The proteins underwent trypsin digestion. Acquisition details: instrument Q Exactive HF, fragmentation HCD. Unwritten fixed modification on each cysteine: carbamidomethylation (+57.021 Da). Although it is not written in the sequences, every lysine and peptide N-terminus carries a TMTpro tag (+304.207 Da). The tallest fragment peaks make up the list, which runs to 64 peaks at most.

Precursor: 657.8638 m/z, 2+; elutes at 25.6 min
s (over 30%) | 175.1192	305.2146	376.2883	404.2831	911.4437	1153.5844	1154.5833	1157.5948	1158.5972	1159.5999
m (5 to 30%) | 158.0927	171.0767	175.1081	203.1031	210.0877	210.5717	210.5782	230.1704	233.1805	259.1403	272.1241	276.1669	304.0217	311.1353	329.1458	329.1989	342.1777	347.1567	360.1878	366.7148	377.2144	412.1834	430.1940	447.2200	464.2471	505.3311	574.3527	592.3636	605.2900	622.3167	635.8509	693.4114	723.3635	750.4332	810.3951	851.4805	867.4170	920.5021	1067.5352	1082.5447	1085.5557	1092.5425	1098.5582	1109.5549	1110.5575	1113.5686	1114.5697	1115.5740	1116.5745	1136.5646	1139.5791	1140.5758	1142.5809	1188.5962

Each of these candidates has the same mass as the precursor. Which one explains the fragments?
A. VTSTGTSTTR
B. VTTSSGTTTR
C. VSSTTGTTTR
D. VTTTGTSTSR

It's A: VTSTGTSTTR. b and y ions matched: 14 for A, 9 for B, 5 for C and 5 for D.

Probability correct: 99%
Fragment ions: 158.0927 [y1-17]; 175.1192 [y1]; 259.1403 [y2-17]; 276.1669 [y2]; 305.2146 [cleaved tag]; 347.1567 [internal-TSTG]; 360.1878 [y3-17]; 376.2883 [a1]; 377.2144 [y3]; 404.2831 [b1]; 447.2200 [y4-17]; 464.2471 [y4]; 505.3311 [b2]; 574.3527 [b3-18]; 592.3636 [b3]; 605.2900 [y6-17]; 622.3167 [y6]; 693.4114 [b4]; 723.3635 [y7]; 750.4332 [b5]; 810.3951 [y8]; 851.4805 [b6]; 911.4437 [y9]; 920.5021 [b7-18]